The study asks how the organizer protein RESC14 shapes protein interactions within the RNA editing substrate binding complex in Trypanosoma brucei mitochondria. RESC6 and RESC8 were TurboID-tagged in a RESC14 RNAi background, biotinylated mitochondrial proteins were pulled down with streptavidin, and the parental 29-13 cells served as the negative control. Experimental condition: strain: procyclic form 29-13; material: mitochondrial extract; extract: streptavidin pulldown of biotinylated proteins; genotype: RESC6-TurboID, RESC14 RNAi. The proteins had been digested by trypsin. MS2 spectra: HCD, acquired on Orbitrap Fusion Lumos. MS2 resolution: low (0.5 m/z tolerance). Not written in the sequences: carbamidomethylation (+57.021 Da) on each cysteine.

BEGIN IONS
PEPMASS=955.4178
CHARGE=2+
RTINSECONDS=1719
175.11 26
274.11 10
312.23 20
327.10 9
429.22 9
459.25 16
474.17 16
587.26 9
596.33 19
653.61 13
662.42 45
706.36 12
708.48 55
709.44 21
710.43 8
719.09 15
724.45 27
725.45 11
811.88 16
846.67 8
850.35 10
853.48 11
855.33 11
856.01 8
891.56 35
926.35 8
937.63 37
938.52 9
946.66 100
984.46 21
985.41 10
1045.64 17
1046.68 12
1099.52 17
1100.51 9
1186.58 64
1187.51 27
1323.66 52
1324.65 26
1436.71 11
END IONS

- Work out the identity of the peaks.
  y1 175.11
y2 312.23
y3 459.25
y4 596.33
y6 853.48
y7 984.46
y8 1099.52
y9 1186.58
y10 1323.66
y10^2 662.42
y11 1436.71
y11^2 719.09
y13^2 811.88
y14^2 855.33
b5 474.17
b6 587.26
b9 926.35
b4-18 327.10
b7-18 or y5-18 706.36
y5 or b7 724.45
p-18^2 946.66
y7 M+1 985.41
y8 M+1 1100.51
y9 M+1 1187.51
y10 M+1 1324.65

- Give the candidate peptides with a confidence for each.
  #1 EASGEIHSDMEQHFHR	firm, 99%